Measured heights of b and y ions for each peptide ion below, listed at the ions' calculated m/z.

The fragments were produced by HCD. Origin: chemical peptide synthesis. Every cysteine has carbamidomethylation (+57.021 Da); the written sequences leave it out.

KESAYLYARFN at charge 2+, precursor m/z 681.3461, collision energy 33
133.06: 6% (y1)
258.14: 34% (b2)
280.13: 7% (y2)
345.18: 12% (b3)
392.21: 1% (y6(2+))
416.21: 12% (b4)
436.23: 12% (y3)
507.27: 29% (y4)
541.79: 11% (b9(2+))
579.28: 10% (b5)
615.32: 4% (b10(2+))
670.33: 68% (y5)
692.36: 9% (b6)
783.41: 63% (y6)
855.42: 3% (b7)
926.46: 2% (b8)
946.48: 56% (y7)
1017.52: 26% (y8)
1082.56: 1% (b9)
1104.55: 100% (y9)
1233.59: 49% (y10)

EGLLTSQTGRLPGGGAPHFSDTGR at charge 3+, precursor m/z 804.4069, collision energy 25
187.07: 20% (b2)
300.16: 53% (b3)
333.19: 34% (y3)
413.24: 10% (b4)
458.72: 70% (y8(2+))
514.29: 9% (b5)
522.28: 13% (b10(2+))
535.25: 11% (y5)
628.29: 36% (y13(2+))
682.32: 20% (y6)
729.38: 10% (b7)
748.40: 12% (b16(2+))
791.40: 29% (y16(2+))
819.37: 12% (y7)
841.92: 37% (y17(2+))
865.45: 11% (b18(2+))
905.95: 25% (y18(2+))
916.43: 31% (y8)
949.47: 70% (y19(2+))
999.99: 100% (y20(2+))
1040.02: 12% (b21(2+))
1056.53: 29% (y21(2+))
1156.63: 18% (b11)
1255.58: 14% (y13)
1495.79: 20% (b16)

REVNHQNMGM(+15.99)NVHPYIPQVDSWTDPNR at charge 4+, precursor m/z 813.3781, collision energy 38
175.12: 18% (y1)
286.15: 3% (b2)
289.16: 2% (y2)
318.66: 3% (b5(2+))
382.69: 9% (b6(2+))
385.22: 3% (b3)
386.21: 100% (y3)
439.71: 13% (b7(2+))
499.26: 15% (b4)
501.24: 6% (y4)
505.24: 3% (b8(2+))
521.90: 6% (b13(3+))
533.75: 6% (b9(2+))
602.29: 11% (y5)
607.26: 5% (b10(2+))
608.61: 2% (b15(3+))
636.32: 15% (b5)
646.30: 4% (b16(3+))
664.29: 15% (b11(2+))
713.82: 8% (b12(2+))
764.38: 5% (b6)
782.35: 9% (b13(2+))
788.37: 6% (y6)
875.40: 19% (y7)
912.41: 6% (b15(2+))
917.42: 2% (b23(3+))
968.95: 4% (b16(2+))
990.43: 13% (y8)
1009.46: 2% (b8)
1089.50: 6% (y9)
1217.55: 2% (y10)
1314.61: 13% (y11)
1427.69: 2% (y12)

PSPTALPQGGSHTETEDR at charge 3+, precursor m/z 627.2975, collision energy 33
175.12: 13% (y1)
185.09: 20% (b2)
290.15: 6% (y2)
419.19: 2% (y3)
444.20: 2% (y7(2+))
454.23: 3% (b5)
516.22: 1% (y9(2+))
520.24: 4% (y4)
544.73: 6% (y10(2+))
567.31: 3% (b6)
608.76: 5% (y11(2+))
616.31: 2% (b13(2+))
649.28: 7% (y5)
657.29: 100% (y12(2+))
713.83: 13% (y13(2+))
749.35: 11% (y14(2+))
750.33: 8% (y6)
795.87: 2% (b16(2+))
799.87: 12% (y15(2+))
848.40: 16% (y16(2+))
887.39: 3% (y7)
891.92: 3% (y17(2+))
974.42: 2% (y8)
1031.44: 2% (y9)
1088.46: 8% (y10)
1216.52: 1% (y11)
1313.57: 18% (y12)

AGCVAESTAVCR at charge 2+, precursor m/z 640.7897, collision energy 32
129.07: 2% (b2)
175.12: 5% (y1)
289.10: 54% (b3)
335.15: 9% (y2)
388.16: 8% (b4)
434.22: 7% (y3)
459.20: 5% (b5)
505.26: 9% (y4)
576.76: 1% (y10(2+))
588.24: 1% (b6)
606.30: 15% (y5)
693.33: 44% (y6)
822.38: 50% (y7)
893.41: 100% (y8)
992.48: 29% (y9)
1152.51: 1% (y10)

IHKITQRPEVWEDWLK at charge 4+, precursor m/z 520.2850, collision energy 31
127.09: 9% (b3(3+))
147.11: 100% (y1)
251.15: 66% (b2)
260.20: 44% (y2)
368.55: 6% (b9(3+))
379.25: 9% (b3)
438.72: 5% (y6(2+))
446.28: 21% (y3)
552.32: 52% (b9(2+))
561.30: 33% (y4)
601.85: 34% (b10(2+))
655.68: 16% (y15(3+))
690.35: 35% (y5)
694.89: 9% (b11(2+))
743.38: 7% (y11(2+))
793.90: 7% (y12(2+))
816.93: 11% (b13(2+))
850.44: 14% (y13(2+))
876.43: 16% (y6)

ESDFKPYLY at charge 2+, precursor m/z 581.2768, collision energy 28
182.08: 100% (y1)
217.08: 5% (b2)
295.17: 17% (y2)
332.11: 4% (b3)
458.23: 1% (y3)
479.18: 2% (b4)
490.74: 3% (b8(2+))
555.28: 14% (y4)
607.27: 1% (b5)
683.38: 13% (y5)
704.33: 1% (b6)
830.44: 6% (y6)
867.39: 10% (b7)
945.47: 10% (y7)
980.47: 14% (b8)
1032.50: 3% (y8)

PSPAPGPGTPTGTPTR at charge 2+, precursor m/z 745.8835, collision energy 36
175.12: 3% (y1)
185.09: 23% (b2)
282.14: 6% (b3)
353.18: 17% (b4)
373.22: 7% (y3)
415.72: 1% (y8(2+))
450.23: 1% (b5)
474.27: 1% (y4)
492.76: 18% (y10(2+))
507.26: 1% (b6)
521.27: 8% (y11(2+))
531.29: 3% (y5)
569.80: 64% (y12(2+))
605.31: 8% (y13(2+))
632.34: 3% (y6)
653.84: 3% (y14(2+))
697.36: 2% (y15(2+))
729.39: 61% (y7)
830.44: 7% (y8)
887.46: 8% (y9)
984.51: 24% (y10)
1041.53: 22% (y11)
1138.59: 100% (y12)
1209.62: 8% (y13)
1306.68: 7% (y14)
1393.71: 2% (y15)

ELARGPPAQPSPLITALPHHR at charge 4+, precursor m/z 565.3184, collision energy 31
175.12: 14% (y1)
225.12: 4% (y3(2+))
243.13: 8% (b2)
273.65: 11% (y4(2+))
312.18: 8% (y2)
312.68: 9% (b6(2+))
330.19: 4% (y5(2+))
361.20: 7% (b7(2+))
365.71: 2% (y6(2+))
385.56: 18% (y10(3+))
396.72: 7% (b8(2+))
414.58: 2% (y11(3+))
416.23: 8% (y7(2+))
446.93: 21% (y12(3+))
449.24: 5% (y3)
460.75: 10% (b9(2+))
470.27: 10% (b4)
472.77: 12% (y8(2+))
509.28: 61% (b10(2+))
527.29: 6% (b5)
529.32: 7% (y9(2+))
546.29: 84% (y4)
577.84: 100% (y10(2+))
621.36: 17% (y11(2+))
624.35: 8% (b6)
657.86: 3% (b13(2+))
659.37: 19% (y5)
669.89: 85% (y12(2+))
672.71: 2% (y19(3+))
730.41: 21% (y6)
792.44: 47% (b8)
831.46: 49% (y7)
920.49: 33% (b9)
944.54: 20% (y8)
1057.63: 3% (y9)
1154.68: 5% (y10)

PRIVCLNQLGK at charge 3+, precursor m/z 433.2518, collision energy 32
127.58: 1% (b2(2+))
147.11: 16% (y1)
184.13: 5% (b3(2+))
204.13: 47% (y2)
233.66: 11% (b4(2+))
254.16: 40% (b2)
280.16: 1% (y5(2+))
313.68: 40% (b5(2+))
317.22: 37% (y3)
336.71: 1% (y6(2+))
367.25: 35% (b3)
370.22: 2% (b6(2+))
416.72: 1% (y7(2+))
445.28: 15% (y4)
466.31: 100% (b4)
491.27: 5% (b8(2+))
559.32: 53% (y5)
576.32: 1% (b10(2+))
600.85: 3% (y10(2+))
626.34: 74% (b5)
672.40: 21% (y6)
739.43: 14% (b6)
832.43: 7% (y7)
853.47: 9% (b7)
981.53: 4% (b8)

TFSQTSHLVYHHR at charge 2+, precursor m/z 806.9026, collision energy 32
175.12: 56% (y1)
249.12: 46% (b2)
312.18: 50% (y2)
336.16: 10% (b3)
449.24: 56% (y3)
464.21: 5% (b4)
481.26: 19% (y7(2+))
524.78: 12% (y8(2+))
565.26: 6% (b5)
575.30: 19% (y9(2+))
612.30: 100% (y4)
639.33: 10% (y10(2+))
652.29: 3% (b6)
682.84: 79% (y11(2+))
711.37: 87% (y5)
719.85: 1% (b12(2+))
756.38: 20% (y12(2+))
789.35: 24% (b7)
824.45: 80% (y6)
902.44: 31% (b8)
961.51: 64% (y7)
1001.51: 27% (b9)
1048.54: 74% (y8)
1149.59: 64% (y9)
1164.57: 14% (b10)
1277.65: 13% (y10)
1301.63: 9% (b11)
1364.68: 34% (y11)
1438.69: 8% (b12)